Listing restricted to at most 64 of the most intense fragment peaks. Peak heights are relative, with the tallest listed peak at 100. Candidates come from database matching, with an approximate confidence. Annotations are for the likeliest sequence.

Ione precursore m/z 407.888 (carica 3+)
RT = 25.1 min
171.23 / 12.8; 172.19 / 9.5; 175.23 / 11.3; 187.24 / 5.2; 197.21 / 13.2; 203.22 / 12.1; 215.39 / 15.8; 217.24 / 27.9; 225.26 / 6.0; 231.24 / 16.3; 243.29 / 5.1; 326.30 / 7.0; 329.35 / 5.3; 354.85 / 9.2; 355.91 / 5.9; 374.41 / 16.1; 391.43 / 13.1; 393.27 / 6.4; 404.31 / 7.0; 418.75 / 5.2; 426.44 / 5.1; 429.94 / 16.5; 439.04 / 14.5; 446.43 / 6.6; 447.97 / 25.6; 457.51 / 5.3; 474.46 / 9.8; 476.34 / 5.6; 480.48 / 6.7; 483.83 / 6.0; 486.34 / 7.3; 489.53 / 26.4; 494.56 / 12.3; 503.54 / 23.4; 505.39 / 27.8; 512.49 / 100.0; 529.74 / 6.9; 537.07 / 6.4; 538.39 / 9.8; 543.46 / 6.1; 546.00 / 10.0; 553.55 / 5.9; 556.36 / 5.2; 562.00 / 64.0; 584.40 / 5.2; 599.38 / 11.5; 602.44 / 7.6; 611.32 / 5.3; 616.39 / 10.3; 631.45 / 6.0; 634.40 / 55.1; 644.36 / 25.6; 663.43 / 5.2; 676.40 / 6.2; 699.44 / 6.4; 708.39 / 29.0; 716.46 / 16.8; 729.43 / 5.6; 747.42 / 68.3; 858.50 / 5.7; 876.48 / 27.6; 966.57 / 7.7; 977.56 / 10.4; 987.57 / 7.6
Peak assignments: 175.23 [y1 +R], 404.31 [y3 +TK], 505.39 [y4 +T], 634.40 [y5 +E], 747.42 [y6 +I], 374.41 [y6^2+], 876.48 [y7 +E], 439.04 [y7^2+], 977.56 [y8 +T], 489.53 [y8^2+], 546.00 [y9^2+ +L], 616.39 [y5-18], 729.43 [y6-18], 858.50 [y7-18], 429.94 [y7-18^2+], 699.44 [b6-18], 217.24 [a2]
Assignment: MLTEIETTKR
Confidence: 0.99
Lower-ranked matches: none
PTMs: none
Molecular formula: C51H92N14O18S
Bonds covered: 8 of 9
Observed mass: 1220.642 Da

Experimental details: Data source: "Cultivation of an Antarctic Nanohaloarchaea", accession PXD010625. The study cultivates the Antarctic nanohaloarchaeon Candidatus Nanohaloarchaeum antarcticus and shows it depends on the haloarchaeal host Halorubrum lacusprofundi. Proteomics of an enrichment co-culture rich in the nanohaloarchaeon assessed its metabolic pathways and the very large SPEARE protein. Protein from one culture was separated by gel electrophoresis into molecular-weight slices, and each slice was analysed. Recorded for this sample: run type: fraction series; organism: Candidatus Nanohaloarchaeum antarcticus with Halorubrum lacusprofundi (enrichment co-culture); material: cells (whole cell protein extract); extract: SDS-PAGE gel slice, in-gel trypsin digest; fraction: gel slice below 52 kDa. The peptides result from digestion with trypsin. Mass spectrometer used: Orbitrap Fusion Lumos. Fragment tolerance: 0.5 m/z.